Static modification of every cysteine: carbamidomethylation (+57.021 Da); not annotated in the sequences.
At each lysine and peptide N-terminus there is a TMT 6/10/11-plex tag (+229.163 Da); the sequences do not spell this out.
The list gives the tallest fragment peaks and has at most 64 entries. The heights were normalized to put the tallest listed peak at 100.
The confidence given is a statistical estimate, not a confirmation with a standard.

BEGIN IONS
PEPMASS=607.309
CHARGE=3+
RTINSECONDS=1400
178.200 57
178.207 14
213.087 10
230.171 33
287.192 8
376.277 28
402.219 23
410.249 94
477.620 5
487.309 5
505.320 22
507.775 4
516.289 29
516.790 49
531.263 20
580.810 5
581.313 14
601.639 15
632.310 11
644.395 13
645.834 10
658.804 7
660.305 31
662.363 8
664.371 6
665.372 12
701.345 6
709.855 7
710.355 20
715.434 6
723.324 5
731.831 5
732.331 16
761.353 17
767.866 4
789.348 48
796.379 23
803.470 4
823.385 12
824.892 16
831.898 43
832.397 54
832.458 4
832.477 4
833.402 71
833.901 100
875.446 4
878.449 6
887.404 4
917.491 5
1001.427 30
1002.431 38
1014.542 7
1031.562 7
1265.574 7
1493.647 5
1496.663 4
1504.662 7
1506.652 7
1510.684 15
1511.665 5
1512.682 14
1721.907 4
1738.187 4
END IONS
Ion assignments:
376.28  y1 +K
505.32  y2 +E
410.25  y5++ +SAR
1031.56  y7 +PD
516.29  y7++
580.81  y8++ +E
709.86  y10++ +EE
287.19  b1 +G
402.22  b2 +D
531.26  b3 +E
660.31  b4 +E
789.35  b5 +E
1001.43  b7 +PD
487.31  y2-H2O
644.40  y3-NH3
715.43  y4-NH3
917.49  y6-NH3
1014.54  y7-NH3
507.78  y7-NH3++
701.35  y10-NH3++
632.31  a4
761.35  a5
601.64  parent-NH3+++
230.17  intact tag
1002.43  b7 13C
Match: GDEEEPDSAREK [99%]
Molecular formula: C69[13C]8H124N18[15N]2O30
Theoretical neutral mass: 1818.9001 Da
Intensity explained: 44%
Bonds covered: 8 of 11
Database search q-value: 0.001

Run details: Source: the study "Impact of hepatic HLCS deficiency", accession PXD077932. Sample source (organism): Mus musculus. Sample conditions: run type: fraction series; material: liver; genotype: Hlcs floxed; time: 24 h fasted; tmt mix: eGFP-injected control and iCre-injected Hlcs liver knockout; fraction: 18. The proteins underwent trypsin digestion. These are HCD spectra acquired on Orbitrap Fusion Lumos.